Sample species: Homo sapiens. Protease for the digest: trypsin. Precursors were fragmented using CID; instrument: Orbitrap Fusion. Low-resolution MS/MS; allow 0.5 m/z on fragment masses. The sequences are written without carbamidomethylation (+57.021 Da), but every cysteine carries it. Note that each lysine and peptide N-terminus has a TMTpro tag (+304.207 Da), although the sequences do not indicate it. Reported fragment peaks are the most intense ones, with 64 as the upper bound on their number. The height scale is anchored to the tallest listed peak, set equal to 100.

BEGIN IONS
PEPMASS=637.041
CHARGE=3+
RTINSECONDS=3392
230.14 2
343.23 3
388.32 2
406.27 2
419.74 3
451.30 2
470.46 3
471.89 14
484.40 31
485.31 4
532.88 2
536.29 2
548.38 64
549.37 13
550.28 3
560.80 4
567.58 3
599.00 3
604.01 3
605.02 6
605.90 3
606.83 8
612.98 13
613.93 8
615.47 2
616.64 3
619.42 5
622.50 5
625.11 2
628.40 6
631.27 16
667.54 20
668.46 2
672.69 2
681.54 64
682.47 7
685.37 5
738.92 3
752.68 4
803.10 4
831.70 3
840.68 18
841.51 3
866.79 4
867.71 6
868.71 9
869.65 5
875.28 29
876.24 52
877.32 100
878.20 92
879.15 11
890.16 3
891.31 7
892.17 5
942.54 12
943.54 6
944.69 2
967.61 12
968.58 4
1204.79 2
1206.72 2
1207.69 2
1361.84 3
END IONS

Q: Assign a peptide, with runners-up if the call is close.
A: TKEPCHPK - 0.99

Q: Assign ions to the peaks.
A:
451.30  y1
548.38  y2
685.37  y3
343.23  y3^2
942.54  y5
471.89  y5^2
536.29  y6^2
752.68  y7^2
406.27  b1
419.74  b2^2
967.61  b3
484.40  b3^2
612.98  b5^2
1361.84  b6
681.54  b6^2
667.54  y3-H2O
1206.72  b5-H2O
631.27  prec-H2O^3
549.37  y2 13C
943.54  y5 13C
968.58  b3 13C

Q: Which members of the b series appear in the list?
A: b1, b2, b3, b5 and b6.